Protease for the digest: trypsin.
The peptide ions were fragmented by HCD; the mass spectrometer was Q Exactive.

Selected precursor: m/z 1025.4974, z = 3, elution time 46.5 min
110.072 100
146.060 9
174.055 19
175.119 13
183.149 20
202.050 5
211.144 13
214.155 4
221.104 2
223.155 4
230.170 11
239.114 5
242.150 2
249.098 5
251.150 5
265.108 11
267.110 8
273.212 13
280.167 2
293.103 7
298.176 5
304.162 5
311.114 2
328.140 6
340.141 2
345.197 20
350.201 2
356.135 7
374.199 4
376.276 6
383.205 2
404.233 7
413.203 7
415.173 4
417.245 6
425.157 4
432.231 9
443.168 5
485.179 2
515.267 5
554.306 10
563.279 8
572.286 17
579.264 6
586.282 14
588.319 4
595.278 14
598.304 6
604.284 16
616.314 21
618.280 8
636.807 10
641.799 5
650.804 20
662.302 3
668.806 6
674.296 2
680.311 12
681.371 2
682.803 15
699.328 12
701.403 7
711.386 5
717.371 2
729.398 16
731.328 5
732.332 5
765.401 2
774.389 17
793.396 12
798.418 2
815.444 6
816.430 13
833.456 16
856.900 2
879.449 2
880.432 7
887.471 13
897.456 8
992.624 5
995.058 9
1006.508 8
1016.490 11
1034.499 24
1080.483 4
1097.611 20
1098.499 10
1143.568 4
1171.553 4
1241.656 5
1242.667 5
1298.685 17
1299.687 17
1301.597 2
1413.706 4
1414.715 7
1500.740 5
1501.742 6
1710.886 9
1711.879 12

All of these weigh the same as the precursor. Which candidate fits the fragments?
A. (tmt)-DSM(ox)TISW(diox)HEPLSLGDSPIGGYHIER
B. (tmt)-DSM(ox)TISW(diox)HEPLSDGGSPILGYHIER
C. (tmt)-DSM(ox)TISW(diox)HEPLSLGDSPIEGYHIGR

B. b and y ions matched to peaks: 19 for A, 23 for B and 14 for C.

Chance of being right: 0.90
Ion assignments:
110.072 immonium H
175.119 y1
230.170 tag ion
280.167 internal-PLS-H2O
298.176 internal-PLS
304.162 y2
345.197 b1
404.233 a2
413.203 internal-PLSD
417.245 y3
425.157 internal-SW(diox)H-H2O
432.231 b2
443.168 internal-SW(diox)H
485.179 internal-W(diox)HE
515.267 b3-CH4SO
554.306 y4
579.264 b3
616.314 b4-CH4SO
618.280 b8++
662.302 b4-H2O
680.311 b4
681.371 internal-PILGYH
682.803 b9++
717.371 y5
729.398 b5-CH4SO
731.328 b10++
765.401 a5
774.389 y6
793.396 b5
798.418 y15-H2O++
816.430 b6-CH4SO
880.432 b6
887.471 y7
1034.499 b7-CH4SO
1080.483 b7-H2O
1097.611 y9
1098.499 b7
1171.553 b8-CH4SO
1241.656 y11
1242.667 y11 isotope
1298.685 y12
1299.687 y12 isotope
1413.706 y13
1500.740 y14
1501.742 y14 isotope
1710.886 y16
1711.879 y16 isotope